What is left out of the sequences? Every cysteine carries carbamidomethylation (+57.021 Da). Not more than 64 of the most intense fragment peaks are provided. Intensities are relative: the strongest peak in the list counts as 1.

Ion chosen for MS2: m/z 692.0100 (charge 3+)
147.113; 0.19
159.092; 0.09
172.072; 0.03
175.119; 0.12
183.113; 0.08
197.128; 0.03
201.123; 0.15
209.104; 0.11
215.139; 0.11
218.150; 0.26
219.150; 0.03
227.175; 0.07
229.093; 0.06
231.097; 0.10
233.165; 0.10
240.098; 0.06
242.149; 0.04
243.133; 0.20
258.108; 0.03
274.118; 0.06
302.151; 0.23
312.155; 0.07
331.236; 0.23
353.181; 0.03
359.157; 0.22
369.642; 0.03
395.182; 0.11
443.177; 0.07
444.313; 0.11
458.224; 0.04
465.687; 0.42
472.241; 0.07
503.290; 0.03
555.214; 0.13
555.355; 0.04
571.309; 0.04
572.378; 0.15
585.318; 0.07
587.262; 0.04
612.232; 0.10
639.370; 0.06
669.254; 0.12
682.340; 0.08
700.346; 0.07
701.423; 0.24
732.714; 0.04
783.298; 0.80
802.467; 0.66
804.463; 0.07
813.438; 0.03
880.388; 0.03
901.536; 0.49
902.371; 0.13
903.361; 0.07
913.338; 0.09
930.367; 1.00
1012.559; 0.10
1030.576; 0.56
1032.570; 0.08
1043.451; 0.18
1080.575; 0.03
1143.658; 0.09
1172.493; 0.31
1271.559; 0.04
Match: HAWCGGNFLEVTEQILAK with an M+1 precursor (prob. 90%)
Calculated mass: 2072.0149 Da
Matched intensity: 83%
Protein: Vesicle-associated membrane protein 7 (VAMP7, P51809)
Protein positions: 18-35
Precursor neutral mass: 2073.008 Da (M+1 peak)
Stretches of unproven order: H1-A2
Identified fragments: 930.367 (b8); 783.298 (b7); 802.467 (y7); 1030.576 (y9); 901.536 (y8); 465.687 (b8^2+); 1172.493 (b10); 218.150 (y2); 701.423 (y6); 331.236 (y3); 359.157 (int. TEQ); 243.133 (int. LE); 147.113 (y1); 1043.451 (b9); 572.378 (y5); 201.123 (y2-NH3); 902.371 (a8); 555.214 (b4); 669.254 (b6); 215.139 (int. LE-CO); 209.104 (b2); 444.313 (y4); 395.182 (b3); 1012.559 (y9-H2O); 612.232 (b5); 231.097 (int. TE); 1143.658 (y10); 913.338 (b8-NH3); 159.092 (imm(W)); 227.175 (int. IL); 472.241 (int. TEQI); 240.098 (int. EQ-H2O); 229.093 (int. GGN); 458.224 (int. VTEQ); 242.149 (int. QI); 555.355 (y5-NH3); 1271.559 (b11); 172.072 (int. GN); 258.108 (int. EQ); 219.150 (y2 isotope)

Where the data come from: The sample originates from Homo sapiens. Experimental condition: strain: OVISE; material: cultured cells; genotype: ARID1A mutant with tet-inducible wild-type ARID1A; treatment: vehicle (DMSO); time: 96 h; medium: RPMI 1640 with 10% fetal calf serum. The protease here was trypsin. Fragmentation used: HCD.